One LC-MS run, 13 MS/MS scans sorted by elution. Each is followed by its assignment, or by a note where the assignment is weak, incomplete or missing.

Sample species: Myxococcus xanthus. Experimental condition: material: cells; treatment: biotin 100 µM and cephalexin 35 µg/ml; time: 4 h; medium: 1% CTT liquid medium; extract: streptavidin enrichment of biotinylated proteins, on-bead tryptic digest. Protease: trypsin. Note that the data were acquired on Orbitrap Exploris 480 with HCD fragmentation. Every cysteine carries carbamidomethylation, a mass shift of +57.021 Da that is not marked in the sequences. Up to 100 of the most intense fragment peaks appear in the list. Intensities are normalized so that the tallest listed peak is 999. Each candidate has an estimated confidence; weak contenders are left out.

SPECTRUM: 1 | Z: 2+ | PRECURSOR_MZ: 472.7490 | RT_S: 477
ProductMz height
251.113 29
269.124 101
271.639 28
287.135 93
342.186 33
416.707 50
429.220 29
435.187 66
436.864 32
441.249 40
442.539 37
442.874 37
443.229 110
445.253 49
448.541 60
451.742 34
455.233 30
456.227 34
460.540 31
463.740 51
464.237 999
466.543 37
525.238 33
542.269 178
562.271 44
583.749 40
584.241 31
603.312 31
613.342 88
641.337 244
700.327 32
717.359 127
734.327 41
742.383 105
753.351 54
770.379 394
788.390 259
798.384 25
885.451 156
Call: RANEAVER 99%
Mods: none
Precursor mass error: -0.1 ppm
Cleavages seen: 6 of 7
From protein: Large ribosomal subunit protein bL20 (rplT, Q1D6E1)
Organism: Myxococcus xanthus
Observed mass: 943.483 Da
Peak labels:
  271.639 b_5^2
  287.135 y_2-NH3
  342.186 b_3
  463.740 precursor-H2O^2
  464.237 precursor-NH3^2
  525.238 b_5-NH3
  542.269 b_5
  603.312 y_5
  613.342 a_6
  641.337 b_6
  700.327 y_6-NH3
  717.359 y_6
  742.383 a_7
  753.351 b_7-NH3
  770.379 b_7
  788.390 y_7

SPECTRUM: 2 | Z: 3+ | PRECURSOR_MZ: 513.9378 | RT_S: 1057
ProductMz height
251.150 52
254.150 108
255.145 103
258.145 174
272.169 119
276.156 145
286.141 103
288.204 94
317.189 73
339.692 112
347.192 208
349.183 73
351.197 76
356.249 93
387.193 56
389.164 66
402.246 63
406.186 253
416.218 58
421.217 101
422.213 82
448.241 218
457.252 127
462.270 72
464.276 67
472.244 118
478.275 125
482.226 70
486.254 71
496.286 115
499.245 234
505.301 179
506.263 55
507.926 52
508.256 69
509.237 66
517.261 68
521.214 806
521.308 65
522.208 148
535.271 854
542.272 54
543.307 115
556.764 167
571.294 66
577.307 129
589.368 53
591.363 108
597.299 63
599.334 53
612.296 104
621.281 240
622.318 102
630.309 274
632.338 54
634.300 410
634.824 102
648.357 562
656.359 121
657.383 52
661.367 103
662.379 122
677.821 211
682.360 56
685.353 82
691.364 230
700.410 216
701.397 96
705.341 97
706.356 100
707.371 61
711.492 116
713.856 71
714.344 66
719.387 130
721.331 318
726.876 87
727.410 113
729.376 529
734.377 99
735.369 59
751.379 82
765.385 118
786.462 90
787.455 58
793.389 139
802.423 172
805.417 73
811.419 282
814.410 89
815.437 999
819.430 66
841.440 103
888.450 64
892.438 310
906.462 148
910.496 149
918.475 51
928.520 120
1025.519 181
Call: SALDKDVYLSTAEK 90%
Mods: none
Precursor mass error: +5.7 ppm
Cleavages seen: 12 of 13
Observed mass: 1538.792 Da
Peak labels:
  254.150 b_3-H2O
  258.145 b_5^2
  276.156 y_2
  347.192 y_3
  387.193 b_4
  389.164 int(STAE)
  448.241 y_4
  472.244 int(LDKD)
  506.263 int(KDVY)
  507.926 precursor-H2O^3
  508.256 precursor-NH3^3
  517.261 y_5-H2O
  535.271 y_5
  577.307 y_10^2
  597.299 b_11^2
  612.296 b_6-H2O
  630.309 b_6
  634.824 y_11^2
  648.357 y_6
  682.360 y_12-H2O^2
  691.364 y_12^2
  726.876 y_13^2
  729.376 b_7
  811.419 y_7
  892.438 b_8
  910.496 y_8
  1025.519 y_9
Another precursor seems to contribute: IKEDIGYSIDCAR/3 at m/z 513.92, with y_3 406.186, b_4 486.254, y_4 521.214, y_5 634.300, b_6 656.359, y_6 721.331, b_7 819.430, b_8 906.462

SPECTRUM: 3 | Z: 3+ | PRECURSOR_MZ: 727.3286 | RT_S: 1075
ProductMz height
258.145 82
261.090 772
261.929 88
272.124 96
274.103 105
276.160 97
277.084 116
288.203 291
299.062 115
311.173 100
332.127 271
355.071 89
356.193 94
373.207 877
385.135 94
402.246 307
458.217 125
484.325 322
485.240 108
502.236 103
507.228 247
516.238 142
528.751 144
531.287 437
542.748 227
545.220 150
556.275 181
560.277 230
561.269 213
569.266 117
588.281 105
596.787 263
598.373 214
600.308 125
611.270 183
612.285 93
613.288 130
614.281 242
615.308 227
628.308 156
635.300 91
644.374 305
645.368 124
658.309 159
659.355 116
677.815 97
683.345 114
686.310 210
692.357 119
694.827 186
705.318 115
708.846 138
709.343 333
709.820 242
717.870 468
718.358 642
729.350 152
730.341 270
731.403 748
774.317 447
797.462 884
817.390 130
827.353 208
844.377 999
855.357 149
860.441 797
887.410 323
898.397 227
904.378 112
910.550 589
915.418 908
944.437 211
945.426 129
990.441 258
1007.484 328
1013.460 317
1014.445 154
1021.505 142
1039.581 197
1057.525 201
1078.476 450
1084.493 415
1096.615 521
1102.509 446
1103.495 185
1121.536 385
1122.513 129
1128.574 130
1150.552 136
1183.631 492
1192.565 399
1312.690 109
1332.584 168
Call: AECHLYLGSAYANDNQPEK 99%
Mods: only the fixed ones
Precursor mass error: -0.0 ppm
Cleavages seen: 13 of 18
Observed mass: 2178.964 Da
Peak labels:
  258.145 y_2-H2O
  276.160 y_2
  373.207 y_3
  458.217 y_8^2
  507.228 b_9-H2O^2
  516.238 b_9^2
  542.748 b_10-H2O^2
  611.270 b_5
  615.308 y_5
  694.827 y_13-H2O^2
  730.341 y_6
  774.317 b_6
  827.353 y_7-NH3
  844.377 y_7
  887.410 b_7
  898.397 y_8-NH3
  904.378 b_16^2
  915.418 y_8
  944.437 b_8
  990.441 y_17^2
  1013.460 b_9-H2O
  1078.476 y_9
  1084.493 b_10-H2O
  1102.509 b_10

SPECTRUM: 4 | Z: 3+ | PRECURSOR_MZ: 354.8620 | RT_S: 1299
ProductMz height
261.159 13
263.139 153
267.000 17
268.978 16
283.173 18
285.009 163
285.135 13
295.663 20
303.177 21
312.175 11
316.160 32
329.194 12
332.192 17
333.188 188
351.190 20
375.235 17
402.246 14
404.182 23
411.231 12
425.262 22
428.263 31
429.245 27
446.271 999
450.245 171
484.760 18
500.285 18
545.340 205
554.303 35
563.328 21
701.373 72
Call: VYVFELHR 90%
Mods: none
Precursor mass error: -1.5 ppm
Cleavages seen: 5 of 7
Observed mass: 1061.564 Da
Peak labels:
  263.139 b_2
  312.175 y_2
  351.190 y_5^2
  425.262 y_3
  554.303 y_4
  701.373 y_5

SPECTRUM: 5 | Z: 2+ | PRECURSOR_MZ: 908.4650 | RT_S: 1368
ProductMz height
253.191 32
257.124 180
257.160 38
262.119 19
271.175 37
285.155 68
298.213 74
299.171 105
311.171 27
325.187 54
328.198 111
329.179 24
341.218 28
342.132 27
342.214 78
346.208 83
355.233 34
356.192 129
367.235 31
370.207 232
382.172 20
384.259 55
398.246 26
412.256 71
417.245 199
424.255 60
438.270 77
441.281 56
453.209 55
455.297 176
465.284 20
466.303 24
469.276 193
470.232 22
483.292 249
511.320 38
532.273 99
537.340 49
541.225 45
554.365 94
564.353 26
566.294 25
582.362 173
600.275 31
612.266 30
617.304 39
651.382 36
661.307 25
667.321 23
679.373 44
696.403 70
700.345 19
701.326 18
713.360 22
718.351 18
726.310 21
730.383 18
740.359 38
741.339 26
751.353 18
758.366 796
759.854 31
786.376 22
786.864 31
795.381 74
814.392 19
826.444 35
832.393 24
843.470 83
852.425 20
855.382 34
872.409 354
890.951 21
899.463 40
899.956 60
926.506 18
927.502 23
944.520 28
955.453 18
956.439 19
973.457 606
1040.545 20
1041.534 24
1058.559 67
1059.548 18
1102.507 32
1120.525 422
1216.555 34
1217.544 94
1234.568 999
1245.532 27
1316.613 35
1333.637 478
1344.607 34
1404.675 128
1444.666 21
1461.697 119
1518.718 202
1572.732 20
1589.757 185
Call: LLAGGAVNFTNPEDAQAK 99%
Mods: none
Precursor mass error: -0.5 ppm
Cleavages seen: 13 of 17
From protein: NifU family protein (MXAN_6021, Q1CZL7)
Organism: Myxococcus xanthus
Observed mass: 1814.915 Da
Peak labels:
  257.124 int(AGGA)
  262.119 int(NF)
  285.155 int(AVN)
  298.213 b_3
  299.171 int(LAGG)
  328.198 y_3-H2O
  329.179 y_3-NH3
  346.208 y_3
  355.233 b_4
  384.259 a_5
  412.256 b_5
  417.245 y_4
  455.297 a_6
  465.284 b_6-H2O
  483.292 b_6
  532.273 y_5
  541.225 int(PEDAQ)
  554.365 a_7
  564.353 b_7-H2O
  582.362 b_7
  612.266 int(PEDAQA)
  667.321 y_12^2
  679.373 b_8-NH3
  696.403 b_8
  740.359 y_7-H2O
  741.339 y_7-NH3
  751.353 y_15-NH3^2
  758.366 y_7
  759.854 y_15^2
  786.376 y_16-H2O^2
  786.864 y_16-NH3^2
  795.381 y_16^2
  826.444 b_9-NH3
  843.470 b_9
  855.382 y_8-NH3
  872.409 y_8
  899.463 precursor-H2O^2
  899.956 precursor-NH3^2
  926.506 b_10-H2O
  944.520 b_10
  955.453 y_9-H2O
  956.439 y_9-NH3
  973.457 y_9
  1040.545 b_11-H2O
  1041.534 b_11-NH3
  1058.559 b_11
  1102.507 y_10-H2O
  1120.525 y_10
  1216.555 y_11-H2O
  1217.544 y_11-NH3
  1234.568 y_11
  1316.613 y_12-NH3
  1333.637 y_12
  1404.675 y_13
  1444.666 y_14-NH3
  1461.697 y_14
  1518.718 y_15
  1572.732 y_16-NH3
  1589.757 y_16

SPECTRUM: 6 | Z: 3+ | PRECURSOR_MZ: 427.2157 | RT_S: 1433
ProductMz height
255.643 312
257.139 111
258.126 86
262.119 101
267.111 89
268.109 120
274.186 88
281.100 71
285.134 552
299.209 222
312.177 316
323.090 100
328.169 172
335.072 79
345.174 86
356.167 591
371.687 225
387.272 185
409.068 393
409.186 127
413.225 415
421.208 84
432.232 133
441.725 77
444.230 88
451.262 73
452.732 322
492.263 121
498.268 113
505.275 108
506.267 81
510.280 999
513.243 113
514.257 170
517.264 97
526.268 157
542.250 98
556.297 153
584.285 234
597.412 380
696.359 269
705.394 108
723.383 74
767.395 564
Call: DIFHAWPTHR 50% / DLFHAWPTHR 50%
Observed mass: 1278.625 Da
Peak labels, taking the likeliest candidate:
  255.643 y_4^2
  257.139 int(FH-CO)
  258.126 int(AW)
  285.134 int(FH)
  312.177 y_2
  413.225 y_3
  421.208 precursor-H2O^3
  452.732 y_7^2
  492.263 y_4-H2O
  510.280 y_4
  513.243 b_4
  517.264 y_8-H2O^2
  526.268 y_8^2
  542.250 int(FHAW)
  584.285 b_5
  696.359 y_5
  767.395 y_6

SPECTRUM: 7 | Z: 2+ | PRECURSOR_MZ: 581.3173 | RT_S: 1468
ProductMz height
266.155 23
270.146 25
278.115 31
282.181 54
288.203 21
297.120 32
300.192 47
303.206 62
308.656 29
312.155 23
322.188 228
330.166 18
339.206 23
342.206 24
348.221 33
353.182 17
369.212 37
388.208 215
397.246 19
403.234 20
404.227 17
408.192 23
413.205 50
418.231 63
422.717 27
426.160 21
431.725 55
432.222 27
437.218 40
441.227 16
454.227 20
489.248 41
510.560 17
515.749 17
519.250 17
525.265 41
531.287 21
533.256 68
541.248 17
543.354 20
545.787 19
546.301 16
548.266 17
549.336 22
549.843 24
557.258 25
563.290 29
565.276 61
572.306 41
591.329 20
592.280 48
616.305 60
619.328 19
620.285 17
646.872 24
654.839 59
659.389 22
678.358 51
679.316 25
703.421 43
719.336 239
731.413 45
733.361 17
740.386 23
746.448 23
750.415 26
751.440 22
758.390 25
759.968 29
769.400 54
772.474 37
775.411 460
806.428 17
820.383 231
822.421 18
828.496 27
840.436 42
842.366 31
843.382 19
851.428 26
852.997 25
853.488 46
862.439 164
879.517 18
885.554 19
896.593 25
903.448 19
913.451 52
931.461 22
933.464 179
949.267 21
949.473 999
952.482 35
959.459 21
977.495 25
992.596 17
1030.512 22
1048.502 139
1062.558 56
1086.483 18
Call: VLSSPLQDFR 99%
Mods: none
Precursor mass error: +0.9 ppm
Cleavages seen: 8 of 9
From protein: histidine kinase (HNV28_10835, A0A7Y4IHB2)
Organism: Myxococcus xanthus
Observed mass: 1160.620 Da
Peak labels:
  282.181 b_3-H2O
  300.192 b_3
  322.188 y_2
  339.206 int(PLQ)
  369.212 b_4-H2O
  388.208 y_6^2
  422.717 y_7-H2O^2
  431.725 y_7^2
  437.218 y_3
  454.227 int(PLQD)
  565.276 y_4
  678.358 y_5
  758.390 y_6-NH3
  775.411 y_6
  862.439 y_7
  931.461 y_8-H2O
  949.473 y_8
  1062.558 y_9

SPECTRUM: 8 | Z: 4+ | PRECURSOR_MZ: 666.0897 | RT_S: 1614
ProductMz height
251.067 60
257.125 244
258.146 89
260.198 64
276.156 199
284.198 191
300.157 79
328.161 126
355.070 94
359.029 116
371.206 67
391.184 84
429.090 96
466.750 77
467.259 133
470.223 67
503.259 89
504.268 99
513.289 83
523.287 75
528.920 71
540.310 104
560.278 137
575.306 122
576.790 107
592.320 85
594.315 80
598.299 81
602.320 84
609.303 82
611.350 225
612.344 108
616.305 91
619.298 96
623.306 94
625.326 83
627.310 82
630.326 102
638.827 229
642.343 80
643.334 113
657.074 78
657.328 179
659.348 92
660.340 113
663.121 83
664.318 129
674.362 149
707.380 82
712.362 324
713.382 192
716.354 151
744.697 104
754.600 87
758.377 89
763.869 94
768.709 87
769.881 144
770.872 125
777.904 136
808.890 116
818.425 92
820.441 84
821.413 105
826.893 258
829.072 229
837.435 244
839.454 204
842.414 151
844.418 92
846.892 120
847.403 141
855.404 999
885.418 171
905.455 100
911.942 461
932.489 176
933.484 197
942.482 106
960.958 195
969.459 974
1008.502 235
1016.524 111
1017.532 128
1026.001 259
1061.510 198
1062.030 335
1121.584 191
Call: VLAAGQAIDIGNDFNEGRLDSAMKR 99%
Mods: none
Precursor mass error: -1.6 ppm
Cleavages seen: 12 of 24
Observed mass: 2660.330 Da
Peak labels:
  257.125 int(AGQ)
  284.198 b_3
  300.157 int(AID)
  328.161 int(AAGQ)
  523.287 b_6-NH3
  540.310 b_6
  575.306 y_5-NH3
  592.320 y_5
  594.315 b_7-NH3
  611.350 b_7
  638.827 y_11^2
  712.362 y_12^2
  769.881 y_13^2
  820.441 y_7
  826.893 y_14^2
  839.454 b_9
  846.892 y_15-NH3^2
  855.404 y_15^2
  911.942 y_16^2
  960.958 y_17-NH3^2
  969.459 y_17^2
  1016.524 y_9-NH3
  1017.532 y_9-NH3 13C
  1026.001 y_18^2
  1061.510 y_19^2

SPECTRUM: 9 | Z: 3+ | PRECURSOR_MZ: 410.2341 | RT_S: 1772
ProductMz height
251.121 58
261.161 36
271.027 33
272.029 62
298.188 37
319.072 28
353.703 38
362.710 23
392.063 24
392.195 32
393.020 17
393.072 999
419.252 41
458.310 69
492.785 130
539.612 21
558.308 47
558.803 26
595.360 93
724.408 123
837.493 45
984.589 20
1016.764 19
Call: LMFIEHALVR 50% / LMFLEHALVR 50%
Observed mass: 1227.680 Da
Peak labels, taking the likeliest candidate:
  298.188 y_5^2
  353.703 y_6-H2O^2
  362.710 y_6^2
  392.195 b_3
  419.252 y_7^2
  458.310 y_4
  492.785 y_8^2
  558.308 y_9^2
  595.360 y_5
  724.408 y_6
  837.493 y_7

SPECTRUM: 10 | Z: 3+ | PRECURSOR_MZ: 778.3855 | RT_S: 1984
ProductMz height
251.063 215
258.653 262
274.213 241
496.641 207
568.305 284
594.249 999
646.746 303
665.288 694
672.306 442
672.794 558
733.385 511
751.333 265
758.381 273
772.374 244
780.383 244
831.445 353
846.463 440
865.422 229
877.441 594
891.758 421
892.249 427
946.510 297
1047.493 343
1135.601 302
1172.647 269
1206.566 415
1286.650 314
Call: GTCTLVSNDVPAAGLVLAGCAMR 60% / anything else 40%
Observed mass: 2332.135 Da
Peak labels:
  594.249 y_5
  665.288 y_6
  772.374 precursor-H2O^3
  877.441 y_8
  1047.493 b_10

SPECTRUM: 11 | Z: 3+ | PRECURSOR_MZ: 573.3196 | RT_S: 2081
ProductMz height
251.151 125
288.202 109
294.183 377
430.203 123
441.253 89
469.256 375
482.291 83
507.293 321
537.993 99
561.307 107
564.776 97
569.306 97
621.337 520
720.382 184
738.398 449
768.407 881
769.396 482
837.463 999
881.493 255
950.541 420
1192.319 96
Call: AFLHPTAVLFNGGVFK 90%
Mods: none
Precursor mass error: +1.1 ppm
Cleavages seen: 7 of 15
Observed mass: 1716.937 Da
Peak labels:
  251.151 int(LH)
  294.183 y_2
  441.253 y_8^2
  469.256 b_4
  507.293 y_5
  621.337 y_6
  720.382 b_7-H2O
  738.398 b_7
  768.407 y_7
  837.463 b_8
  881.493 y_8
  950.541 b_9

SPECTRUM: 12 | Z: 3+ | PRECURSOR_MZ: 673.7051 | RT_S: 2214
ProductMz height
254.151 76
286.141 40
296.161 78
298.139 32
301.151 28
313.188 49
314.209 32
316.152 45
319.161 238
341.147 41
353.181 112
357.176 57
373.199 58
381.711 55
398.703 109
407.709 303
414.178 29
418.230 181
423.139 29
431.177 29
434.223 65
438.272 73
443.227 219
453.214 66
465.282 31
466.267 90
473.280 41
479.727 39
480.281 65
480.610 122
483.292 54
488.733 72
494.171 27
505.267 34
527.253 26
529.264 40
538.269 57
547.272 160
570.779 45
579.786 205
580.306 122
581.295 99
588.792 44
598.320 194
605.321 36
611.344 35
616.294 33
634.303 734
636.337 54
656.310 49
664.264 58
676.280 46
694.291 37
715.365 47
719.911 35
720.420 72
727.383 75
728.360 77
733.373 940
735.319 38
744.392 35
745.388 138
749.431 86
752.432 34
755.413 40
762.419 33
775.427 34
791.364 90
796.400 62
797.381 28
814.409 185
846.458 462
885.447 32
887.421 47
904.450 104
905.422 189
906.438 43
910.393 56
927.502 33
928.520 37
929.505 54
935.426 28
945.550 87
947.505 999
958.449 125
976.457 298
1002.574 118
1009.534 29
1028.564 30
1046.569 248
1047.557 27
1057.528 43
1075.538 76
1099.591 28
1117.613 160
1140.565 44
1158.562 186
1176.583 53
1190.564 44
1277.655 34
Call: EHPAIGDAIIGPVSFLGAVR 90%
Mods: none
Precursor mass error: -0.7 ppm
Cleavages seen: 5 of 19
From protein: Phosphodiesterase (BHS09_09820, A0AAE6FXU8)
Organism: Myxococcus xanthus
Observed mass: 2018.093 Da
Peak labels:
  473.280 y_9^2
  749.431 y_7
  791.364 b_8
  904.450 b_9
  928.520 y_9-NH3
  945.550 y_9
  1002.574 y_10
Another precursor seems to contribute: QLAGLDFCAVTLVSEVDGK/3 at m/z 674.68, with b_3 313.188, y_3 319.161, y_4 418.230, b_5 483.292, y_5 547.272, b_6 598.320, y_6 634.303, y_7 733.373, b_7 745.388, y_8 846.458, b_8 905.422, y_9 947.505, b_9 976.457, y_10 1046.569, y_11 1117.613

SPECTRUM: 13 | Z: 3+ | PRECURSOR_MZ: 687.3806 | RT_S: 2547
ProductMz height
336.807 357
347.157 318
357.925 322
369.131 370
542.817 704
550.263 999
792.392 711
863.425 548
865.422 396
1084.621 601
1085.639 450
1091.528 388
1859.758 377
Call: LLDKTATLLDLAEIGMSQK 90%
Mods: none
Precursor mass error: -1.7 ppm
Cleavages seen: 5 of 18
Observed mass: 2059.120 Da
Peak labels:
  542.817 b_10^2
  550.263 y_5
  792.392 y_7
  863.425 y_8
  1084.621 b_10
  1091.528 y_10